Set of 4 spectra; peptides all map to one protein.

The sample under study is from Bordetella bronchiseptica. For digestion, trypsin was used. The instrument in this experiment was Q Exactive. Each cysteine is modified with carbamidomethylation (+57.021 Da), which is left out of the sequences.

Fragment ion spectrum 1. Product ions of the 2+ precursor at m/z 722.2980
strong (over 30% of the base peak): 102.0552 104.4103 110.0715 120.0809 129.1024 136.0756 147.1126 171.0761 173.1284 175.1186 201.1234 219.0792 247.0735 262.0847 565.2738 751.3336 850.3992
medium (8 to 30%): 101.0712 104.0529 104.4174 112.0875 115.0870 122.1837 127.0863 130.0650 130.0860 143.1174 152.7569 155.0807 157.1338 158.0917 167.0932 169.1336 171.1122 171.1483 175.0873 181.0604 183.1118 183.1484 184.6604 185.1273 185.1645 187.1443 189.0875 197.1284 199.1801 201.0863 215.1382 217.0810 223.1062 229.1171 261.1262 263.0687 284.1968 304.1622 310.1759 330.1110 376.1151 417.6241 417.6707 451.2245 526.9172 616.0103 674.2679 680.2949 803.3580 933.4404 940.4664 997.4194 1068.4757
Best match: DMEAM(+15.99)VADGGFER
Reliability: confident
Peak annotations: a2 (219.0792) | y1 (175.1186) | imm. F (120.0809) | y5 (565.2738) | y8 (850.3992) | y7 (751.3336) | b2 (247.0735) | imm. E (102.0552) | b3 (376.1151) | y6 (680.2949) | imm. M (104.0529) | y9-CH4SO (933.4404) | y1-NH3 (158.0917) | y10 (1068.4757) | y2 (304.1622) | imm. R-NH3 (112.0875) | y3 (451.2245)

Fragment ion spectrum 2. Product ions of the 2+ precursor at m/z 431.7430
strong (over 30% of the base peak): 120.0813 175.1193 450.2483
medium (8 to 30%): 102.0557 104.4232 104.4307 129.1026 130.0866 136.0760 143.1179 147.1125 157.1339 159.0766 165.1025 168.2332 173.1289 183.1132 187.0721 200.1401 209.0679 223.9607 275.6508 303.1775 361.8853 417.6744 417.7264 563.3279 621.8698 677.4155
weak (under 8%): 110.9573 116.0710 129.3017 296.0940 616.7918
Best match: EGLLFQR
Reliability: confident
Peak annotations: imm. F (120.0813) | y3 (450.2483) | y1 (175.1193) | y4 (563.3279) | y2 (303.1775) | b2 (187.0721) | a1 (102.0557) | a2 (159.0766)

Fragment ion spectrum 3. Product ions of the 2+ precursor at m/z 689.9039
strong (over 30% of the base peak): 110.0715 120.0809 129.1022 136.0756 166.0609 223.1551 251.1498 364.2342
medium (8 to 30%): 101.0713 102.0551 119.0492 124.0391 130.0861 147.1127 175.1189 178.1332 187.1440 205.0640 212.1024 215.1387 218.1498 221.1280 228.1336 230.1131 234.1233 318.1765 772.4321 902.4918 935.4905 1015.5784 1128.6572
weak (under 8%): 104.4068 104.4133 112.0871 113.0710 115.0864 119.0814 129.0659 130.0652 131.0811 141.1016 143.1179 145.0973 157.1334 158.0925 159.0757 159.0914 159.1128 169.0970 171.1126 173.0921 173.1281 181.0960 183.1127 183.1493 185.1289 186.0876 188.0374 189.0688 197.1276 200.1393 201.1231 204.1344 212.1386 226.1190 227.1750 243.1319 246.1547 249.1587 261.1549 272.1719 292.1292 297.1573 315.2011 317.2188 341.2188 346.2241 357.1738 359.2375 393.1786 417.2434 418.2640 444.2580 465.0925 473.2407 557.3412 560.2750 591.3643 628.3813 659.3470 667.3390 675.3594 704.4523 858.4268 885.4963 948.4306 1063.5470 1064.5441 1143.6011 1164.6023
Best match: IHIINLEQTVAK
Reliability: confident
Peak annotations: b2 (251.1498) | imm. H (110.0715) | b3 (364.2342) | a2 (223.1551) | y1-H2O (129.1022) | imm. Q (101.0713) | y9 (1015.5784) | y10 (1128.6572) | y2 (218.1498) | y1 (147.1127) | y1-NH3 (130.0861) | imm. E (102.0551) | y8 (902.4918) | y2-H2O (200.1393) | y2-NH3 (201.1231) | int. IIN (341.2188) | int. NLE (357.1738) | y3 (317.2188) | y6 (675.3594) | y4 (418.2640) | b6 (704.4523) | b3-H2O (346.2241) | b7++ (417.2434) | b5 (591.3643)

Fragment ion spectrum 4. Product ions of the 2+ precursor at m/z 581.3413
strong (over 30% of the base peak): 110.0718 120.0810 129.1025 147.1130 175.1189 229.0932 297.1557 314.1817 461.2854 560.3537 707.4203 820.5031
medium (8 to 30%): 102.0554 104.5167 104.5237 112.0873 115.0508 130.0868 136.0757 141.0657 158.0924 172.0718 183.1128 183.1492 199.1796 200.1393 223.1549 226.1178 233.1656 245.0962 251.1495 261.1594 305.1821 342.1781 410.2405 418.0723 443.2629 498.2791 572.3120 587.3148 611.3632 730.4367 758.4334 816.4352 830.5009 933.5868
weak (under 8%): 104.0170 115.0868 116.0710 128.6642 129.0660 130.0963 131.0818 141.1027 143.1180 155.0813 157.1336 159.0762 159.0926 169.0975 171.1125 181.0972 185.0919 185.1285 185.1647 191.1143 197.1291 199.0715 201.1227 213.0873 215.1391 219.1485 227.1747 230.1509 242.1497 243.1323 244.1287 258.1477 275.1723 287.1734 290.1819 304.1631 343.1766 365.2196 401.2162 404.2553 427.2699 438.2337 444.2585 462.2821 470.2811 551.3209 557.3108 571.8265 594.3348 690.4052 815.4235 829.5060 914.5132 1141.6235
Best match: GGNILFVGTKR
Reliability: confident
Peak annotations: b3 (229.0932) | y6 (707.4203) | y7 (820.5031) | imm. F (120.0810) | y1 (175.1189) | y5 (560.3537) | a4 (314.1817) | y4 (461.2854) | b4 (342.1781) | b2 (115.0508) | int. LF-CO (233.1656) | imm. R-NH3 (112.0873) | y1-NH3 (158.0924) | int. GN (172.0718) | int. GT-H2O (141.0657) | int. IL-CO (199.1796) | int. LF (261.1594) | y8 (933.5868) | b5-NH3 (438.2337) | int. FVG (304.1631) | int. GT-CO (131.0818) | y4-NH3 (444.2585) | int. TK (230.1509) | int. GT (159.0762) | int. IL (227.1747) | int. GTK (287.1734)

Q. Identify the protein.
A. Small ribosomal subunit protein uS2 (rpsB, Q7WJ94).

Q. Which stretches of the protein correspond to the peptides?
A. IHIINLEQTVAK (36-47), GGNILFVGTKR (62-72), DMEAMVADGGFER (114-126), EGLLFQR (131-137).

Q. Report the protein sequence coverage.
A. They cover 17% of the protein, 43 of its 249 residues.